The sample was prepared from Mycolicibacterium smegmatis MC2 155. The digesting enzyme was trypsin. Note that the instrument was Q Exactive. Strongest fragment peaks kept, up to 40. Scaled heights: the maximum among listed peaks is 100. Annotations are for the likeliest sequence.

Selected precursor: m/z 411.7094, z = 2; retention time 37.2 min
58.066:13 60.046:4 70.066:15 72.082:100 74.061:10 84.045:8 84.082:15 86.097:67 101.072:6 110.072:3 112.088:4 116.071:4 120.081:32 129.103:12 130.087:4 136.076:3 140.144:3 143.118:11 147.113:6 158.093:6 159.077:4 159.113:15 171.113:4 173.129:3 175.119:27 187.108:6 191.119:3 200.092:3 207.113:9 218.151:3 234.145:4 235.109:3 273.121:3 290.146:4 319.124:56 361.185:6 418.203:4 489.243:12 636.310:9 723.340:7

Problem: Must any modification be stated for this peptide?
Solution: No modification to report.

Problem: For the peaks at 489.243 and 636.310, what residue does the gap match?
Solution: The gap amounts to 147.067; the matching residue is phenylalanine (F) at residue mass 147.068.

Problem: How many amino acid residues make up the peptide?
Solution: 7 residues in total.

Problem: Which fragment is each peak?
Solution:
- imm. S, 60.046
- imm. V, 72.082
- imm. Q-NH3, 84.045
- imm. Q, 101.072
- imm. R-NH3, 112.088
- imm. F, 120.081
- y(1)-NH3, 158.093
- a(2), 159.113
- y(1), 175.119
- b(2), 187.108
- internal SF-CO, 207.113
- internal SF, 235.109
- y(2)-NH3, 273.121
- y(2), 290.146
- y(3), 418.203
- y(4), 489.243
- y(5), 636.310
- y(6), 723.340

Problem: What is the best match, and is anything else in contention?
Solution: VSFAQDR (confidence 99%)